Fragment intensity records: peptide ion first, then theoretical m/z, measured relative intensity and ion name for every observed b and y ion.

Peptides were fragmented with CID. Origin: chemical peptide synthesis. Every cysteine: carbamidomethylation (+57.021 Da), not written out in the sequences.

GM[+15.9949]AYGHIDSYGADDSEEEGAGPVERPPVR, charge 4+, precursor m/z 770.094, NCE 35
1) 251.817/1 [y6^3]
2) 274.187/1 [y2]
3) 276.101/2 [b3]
4) 312.701/2 [y5^2]
5) 317.191/1 [y8^3]
6) 336.198/1 [y9^3]
7) 371.240/1 [y3]
8) 378.884/1 [y11^3]
9) 431.182/1 [b8^2]
10) 439.165/2 [b4]
11) 464.913/1 [y13^3]
12) 468.293/3 [y4]
13) 475.283/20 [y8^2]
14) 503.793/35 [y9^2]
15) 507.927/1 [y14^3]
16) 539.312/14 [y10^2]
17) 556.229/9 [b10^2]
18) 567.823/99 [y11^2]
19) 575.280/3 [y16^3]
20) 584.740/7 [b11^2]
21) 613.622/4 [y17^3]
22) 620.259/19 [b12^2]
23) 624.394/4 [y5]
24) 632.344/77 [y12^2]
25) 633.245/14 [b6]
26) 637.301/7 [y18^3]
27) 656.308/20 [y19^3]
28) 677.772/24 [b13^2]
29) 696.865/100 [y13^2]
30) 735.286/29 [b14^2]
31) 746.329/4 [b7]
32) 761.386/51 [y14^2]
33) 778.016/1 [y22^3]
34) 778.802/3 [b15^2]
35) 804.902/58 [y15^2]
36) 815.710/1 [y23^3]
37) 843.323/27 [b16^2]
38) 852.505/1 [y7]
39) 861.356/10 [b8]
40) 861.397/10 [y24^3]
41) 862.416/53 [y16^2]
42) 880.404/4 [y25^3]
43) 907.844/28 [b17^2]
44) 919.929/82 [y17^2]
45) 935.396/33 [b27^3]
46) 948.388/9 [b9]
47) 949.558/6 [y8]
48) 955.448/24 [y18^2]
49) 958.437/60 [y27^3]
50) 968.419/1 [b28^3]
51) 972.365/37 [b18^2]
52) 983.959/59 [y19^2]
53) 1000.876/8 [b19^2]
54) 1006.579/1 [y9]
55) 1007.449/1 [y28^3]
56) 1064.905/3 [b21^2]
57) 1065.490/13 [y20^2]
58) 1077.616/1 [y10]
59) 1109.006/5 [y21^2]
60) 1111.451/17 [b10]
61) 1113.432/4 [b22^2]
62) 1134.638/1 [y11]
63) 1162.966/1 [b23^2]
64) 1166.520/2 [y22^2]
65) 1168.473/5 [b11]
66) 1227.487/1 [b24^2]
67) 1239.510/7 [b12]
68) 1291.591/1 [y24^2]
69) 1354.537/2 [b13]
70) 1392.723/1 [y13]
71) 1402.591/1 [b27^2]
72) 1469.564/2 [b14]
73) 1521.766/1 [y14]
74) 1556.596/1 [b15]
75) 1685.638/1 [b16]
76) 1814.681/1 [b17]

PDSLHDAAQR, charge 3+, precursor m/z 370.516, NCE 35
1) 152.092/1 [y2^2]
2) 175.119/16 [y1]
3) 213.087/31 [b2]
4) 223.130/3 [y4^2]
5) 275.635/46 [b5^2]
6) 280.643/3 [y5^2]
7) 300.119/10 [b3]
8) 303.178/9 [y2]
9) 333.148/93 [b6^2]
10) 349.172/81 [y6^2]
11) 374.215/14 [y3]
12) 404.185/6 [b8^2]
13) 405.714/13 [y7^2]
14) 413.203/15 [b4]
15) 445.252/56 [y4]
16) 449.230/100 [y8^2]
17) 468.215/12 [b9^2]
18) 506.744/97 [y9^2]
19) 550.262/3 [b5]
20) 560.279/56 [y5]
21) 665.289/1 [b6]
22) 697.338/4 [y6]
23) 736.326/1 [b7]
24) 810.422/1 [y7]

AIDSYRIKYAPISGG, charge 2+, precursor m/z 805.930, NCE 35
1) 300.155/2 [b3]
2) 333.177/1 [y4]
3) 387.187/1 [b4]
4) 396.716/1 [y8^2]
5) 410.222/1 [b7^2]
6) 430.230/44 [y5]
7) 453.258/1 [y9^2]
8) 474.269/1 [b8^2]
9) 501.267/18 [y6]
10) 531.309/1 [y10^2]
11) 550.251/1 [b5]
12) 555.801/2 [b9^2]
13) 591.319/4 [b10^2]
14) 612.840/2 [y11^2]
15) 639.846/3 [b11^2]
16) 656.356/46 [y12^2]
17) 664.330/8 [y7]
18) 696.388/22 [b12^2]
19) 706.352/19 [b6]
20) 713.870/9 [y13^2]
21) 739.904/8 [b13^2]
22) 768.414/9 [b14^2]
23) 770.412/2 [y14^2]
24) 792.425/7 [y8]
25) 819.436/15 [b7]
26) 905.509/6 [y9]
27) 947.531/50 [b8]
28) 1061.610/5 [y10]
29) 1110.594/36 [b9]
30) 1181.631/100 [b10]
31) 1224.674/3 [y11]
32) 1278.684/1 [b11]
33) 1311.706/2 [y12]
34) 1391.768/2 [b12]
35) 1426.733/4 [y13]

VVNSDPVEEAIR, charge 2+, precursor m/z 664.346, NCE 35
1) 199.144/4 [b2]
2) 288.203/3 [y2]
3) 313.187/7 [b3]
4) 358.701/1 [y6^2]
5) 359.240/4 [y3]
6) 400.219/4 [b4]
7) 407.227/2 [y7^2]
8) 464.740/2 [y8^2]
9) 488.283/7 [y4]
10) 508.256/1 [y9^2]
11) 515.246/41 [b5]
12) 565.278/30 [y10^2]
13) 612.299/1 [b6]
14) 614.812/6 [y11^2]
15) 617.325/6 [y5]
16) 711.367/3 [b7]
17) 716.394/2 [y6]
18) 813.446/100 [y7]
19) 840.410/4 [b8]
20) 928.473/20 [y8]
21) 969.452/3 [b9]
22) 1015.505/15 [y9]
23) 1040.490/2 [b10]
24) 1129.548/32 [y10]
25) 1153.573/4 [b11]
26) 1228.617/1 [y11]

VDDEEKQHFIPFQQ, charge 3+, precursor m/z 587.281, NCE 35
1) 215.103/1 [b2]
2) 275.135/2 [y2]
3) 330.130/1 [b3]
4) 358.659/1 [b6^2]
5) 422.203/1 [y3]
6) 422.688/1 [b7^2]
7) 459.172/1 [b4]
8) 491.217/1 [b8^2]
9) 519.256/13 [y4]
10) 522.767/1 [y8^2]
11) 564.751/2 [b9^2]
12) 621.293/36 [b10^2]
13) 632.340/1 [y5]
14) 651.336/1 [y10^2]
15) 669.820/5 [b11^2]
16) 716.310/1 [b6]
17) 743.354/39 [b12^2]
18) 773.370/3 [y12^2]
19) 779.409/1 [y6]
20) 807.383/100 [b13^2]
21) 830.884/1 [y13^2]
22) 916.468/1 [y7]
23) 981.427/1 [b8]
24) 1044.526/1 [y8]
25) 1128.496/1 [b9]
26) 1241.580/1 [b10]

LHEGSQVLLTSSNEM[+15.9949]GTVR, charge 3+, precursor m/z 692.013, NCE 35
1) 219.111/1 [b4^2]
2) 251.150/9 [b2]
3) 274.187/14 [y2]
4) 290.150/1 [y5^2]
5) 354.671/1 [y6^2]
6) 375.235/7 [y3]
7) 376.190/8 [b7^2]
8) 380.193/2 [b3]
9) 411.692/7 [y7^2]
10) 432.257/63 [y4]
11) 432.732/63 [b8^2]
12) 437.214/3 [b4]
13) 455.208/11 [y8^2]
14) 489.274/55 [b9^2]
15) 498.724/16 [y9^2]
16) 539.798/50 [b10^2]
17) 549.248/32 [y10^2]
18) 579.292/33 [y5]
19) 583.314/24 [b11^2]
20) 605.790/16 [y11^2]
21) 626.830/17 [b12^2]
22) 652.305/8 [b6]
23) 662.332/13 [y12^2]
24) 683.852/20 [b13^2]
25) 708.334/31 [y6]
26) 748.373/30 [b14^2]
27) 751.373/29 [b7]
28) 775.896/2 [y14^2]
29) 819.412/3 [y15^2]
30) 822.377/100 [y7]
31) 847.923/3 [y16^2]
32) 850.401/10 [b16^2]
33) 864.457/42 [b8]
34) 900.925/32 [b17^2]
35) 909.409/60 [y8]
36) 912.444/5 [y17^2]
37) 950.459/73 [b18^2]
38) 977.541/28 [b9]
39) 996.441/50 [y9]
40) 1078.589/12 [b10]
41) 1097.489/36 [y10]
42) 1165.621/5 [b11]
43) 1210.573/8 [y11]
44) 1252.653/2 [b12]
45) 1323.657/1 [y12]
46) 1366.696/1 [b13]
47) 1422.726/1 [y13]
48) 1495.739/1 [b14]

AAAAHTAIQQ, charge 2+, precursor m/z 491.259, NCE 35
1) 143.081/1 [b2]
2) 147.076/14 [y1]
3) 214.119/1 [b3]
4) 262.135/1 [b6^2]
5) 275.135/23 [y2]
6) 285.156/1 [b4]
7) 297.653/1 [b7^2]
8) 349.185/1 [y6^2]
9) 354.195/2 [b8^2]
10) 384.704/1 [y7^2]
11) 388.219/8 [y3]
12) 418.225/17 [b9^2]
13) 420.222/7 [y8^2]
14) 422.215/4 [b5]
15) 455.741/2 [y9^2]
16) 459.256/2 [y4]
17) 523.262/2 [b6]
18) 560.304/3 [y5]
19) 594.299/14 [b7]
20) 697.363/2 [y6]
21) 707.383/79 [b8]
22) 768.400/2 [y7]
23) 835.442/100 [b9]
24) 839.437/5 [y8]
25) 910.474/1 [y9]